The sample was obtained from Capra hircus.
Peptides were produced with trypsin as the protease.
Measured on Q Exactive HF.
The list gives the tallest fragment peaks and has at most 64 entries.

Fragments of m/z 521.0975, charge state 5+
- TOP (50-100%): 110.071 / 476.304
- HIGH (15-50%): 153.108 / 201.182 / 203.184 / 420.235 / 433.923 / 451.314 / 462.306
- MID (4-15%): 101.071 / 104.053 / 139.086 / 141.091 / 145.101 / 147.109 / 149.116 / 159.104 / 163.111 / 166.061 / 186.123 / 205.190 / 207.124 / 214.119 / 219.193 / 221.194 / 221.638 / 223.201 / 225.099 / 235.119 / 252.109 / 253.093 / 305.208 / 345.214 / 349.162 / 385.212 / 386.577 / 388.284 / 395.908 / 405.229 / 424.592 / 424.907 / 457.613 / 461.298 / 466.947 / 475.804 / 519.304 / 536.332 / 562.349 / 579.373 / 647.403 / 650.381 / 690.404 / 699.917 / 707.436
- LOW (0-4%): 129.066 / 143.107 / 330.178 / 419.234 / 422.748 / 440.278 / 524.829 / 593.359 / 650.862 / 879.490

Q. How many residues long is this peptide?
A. The peptide has 14 residues.

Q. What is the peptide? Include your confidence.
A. [+304.2054]-DVK[+304.2054]PHNVMIDHQQK[+304.2054] - 0.99

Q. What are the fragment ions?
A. 101.071 Q immonium | 104.053 M immonium | 110.071 H immonium | 186.123 int NV-CO | 207.124 int PH-CO | 214.119 int NV | 225.099 int DH-CO | 235.119 int PH | 252.109 int HN | 253.093 int DH | 305.208 whole tag | 349.162 int PHN | 395.908 b5+++ | 420.235 b1+ | 422.748 y4++ | 433.923 b6+++ | 451.314 y1+ | 466.947 b7+++ | 476.304 b3++ | 519.304 b2+ | 524.829 b4++ | 562.349 y2-NH3+ | 579.373 y2+ | 593.359 b5++ | 650.381 b6++ | 690.404 y3-NH3+ | 699.917 b7++ | 707.436 y3+ | 879.490 b10++

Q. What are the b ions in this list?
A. b1, b2, b3, b4, b5, b6, b7 and b10.

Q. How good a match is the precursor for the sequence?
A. Theoretical m/z = 521.0998, thus error = -4.4 ppm.

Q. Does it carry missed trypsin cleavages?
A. No missed sites.

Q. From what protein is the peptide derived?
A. Casein kinase II subunit alpha (CSNK2A2, A0A452FFM4), residues 157 to 170 (not unique: other genes encoding it, 1).